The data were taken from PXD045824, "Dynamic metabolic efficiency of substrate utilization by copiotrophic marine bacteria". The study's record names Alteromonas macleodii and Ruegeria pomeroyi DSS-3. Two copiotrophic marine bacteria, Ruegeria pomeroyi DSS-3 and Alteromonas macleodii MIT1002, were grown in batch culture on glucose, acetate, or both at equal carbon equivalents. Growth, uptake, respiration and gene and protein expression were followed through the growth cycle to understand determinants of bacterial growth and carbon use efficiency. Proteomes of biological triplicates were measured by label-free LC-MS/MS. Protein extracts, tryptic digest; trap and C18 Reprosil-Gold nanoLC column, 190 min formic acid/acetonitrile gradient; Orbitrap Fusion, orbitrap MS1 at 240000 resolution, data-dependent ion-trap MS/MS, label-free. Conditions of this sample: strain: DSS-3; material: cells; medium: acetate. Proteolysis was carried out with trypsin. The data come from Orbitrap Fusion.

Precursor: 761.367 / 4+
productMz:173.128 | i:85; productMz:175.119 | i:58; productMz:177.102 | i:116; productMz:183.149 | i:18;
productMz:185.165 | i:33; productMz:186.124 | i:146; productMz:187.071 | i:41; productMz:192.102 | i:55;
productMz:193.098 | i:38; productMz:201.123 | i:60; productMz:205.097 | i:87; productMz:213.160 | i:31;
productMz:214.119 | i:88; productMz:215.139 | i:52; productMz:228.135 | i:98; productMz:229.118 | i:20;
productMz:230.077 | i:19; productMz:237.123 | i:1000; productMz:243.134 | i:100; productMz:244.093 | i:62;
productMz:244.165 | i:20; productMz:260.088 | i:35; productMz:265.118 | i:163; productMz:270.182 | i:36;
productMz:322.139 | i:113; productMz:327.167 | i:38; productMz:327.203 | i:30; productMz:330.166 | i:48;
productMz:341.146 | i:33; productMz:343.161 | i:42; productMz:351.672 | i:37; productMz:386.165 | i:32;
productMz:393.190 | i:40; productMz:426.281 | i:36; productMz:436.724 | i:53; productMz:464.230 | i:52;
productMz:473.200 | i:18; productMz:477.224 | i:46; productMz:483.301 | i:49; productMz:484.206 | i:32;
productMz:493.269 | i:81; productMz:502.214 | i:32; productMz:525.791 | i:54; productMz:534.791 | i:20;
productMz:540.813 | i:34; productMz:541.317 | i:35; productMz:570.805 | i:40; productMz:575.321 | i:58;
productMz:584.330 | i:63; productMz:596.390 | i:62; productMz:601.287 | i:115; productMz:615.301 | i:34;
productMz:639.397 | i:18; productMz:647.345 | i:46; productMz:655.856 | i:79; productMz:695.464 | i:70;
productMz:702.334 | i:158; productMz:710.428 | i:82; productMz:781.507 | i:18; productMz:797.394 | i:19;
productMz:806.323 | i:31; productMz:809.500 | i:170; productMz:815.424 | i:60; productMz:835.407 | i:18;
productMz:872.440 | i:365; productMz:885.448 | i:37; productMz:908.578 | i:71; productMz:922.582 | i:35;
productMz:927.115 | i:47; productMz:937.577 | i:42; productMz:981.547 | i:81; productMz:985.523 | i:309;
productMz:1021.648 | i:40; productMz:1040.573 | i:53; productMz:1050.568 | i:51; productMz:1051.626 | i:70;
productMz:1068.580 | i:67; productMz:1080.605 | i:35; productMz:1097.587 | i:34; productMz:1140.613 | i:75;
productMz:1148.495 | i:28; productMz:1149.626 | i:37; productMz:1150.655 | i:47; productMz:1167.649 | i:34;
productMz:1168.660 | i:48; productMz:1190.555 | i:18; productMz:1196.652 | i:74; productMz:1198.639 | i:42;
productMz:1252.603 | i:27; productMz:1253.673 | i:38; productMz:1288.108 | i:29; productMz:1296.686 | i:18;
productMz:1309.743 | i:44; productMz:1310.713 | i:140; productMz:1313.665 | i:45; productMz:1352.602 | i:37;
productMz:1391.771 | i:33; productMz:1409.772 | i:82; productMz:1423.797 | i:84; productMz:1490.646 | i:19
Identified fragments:
y1+	175.119
y3+	393.190
y4+	464.230
y5+	601.287
y6+	702.334
y6++	351.672
y7+	815.424
y8+	872.440
y8++	436.724
y9+	985.523
y9++	493.269
y11+	1198.639
y12+	1313.665
b2+	265.118
b3+	322.139
y6-NH3++	343.161
a2+	237.123
GF-CO internal	177.102
VL-CO internal	185.165
NV-CO internal	186.124
AD internal	187.071
ID-CO internal	201.123
GF internal	205.097
VL internal	213.160
NV internal	214.119
LT internal	215.139
ID internal	229.118
DN internal	230.077
VLG internal	270.182
NVL internal	327.203
Candidate: TYGFADSDMDRPIFIDNVLGLTHASMR
How sure: near certain
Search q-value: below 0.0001
Species: Ruegeria pomeroyi
Measured neutral mass: 3041.439 Da
Order not shown by the fragments: T1-Y2, F4-I15, N17-V18, S25-M26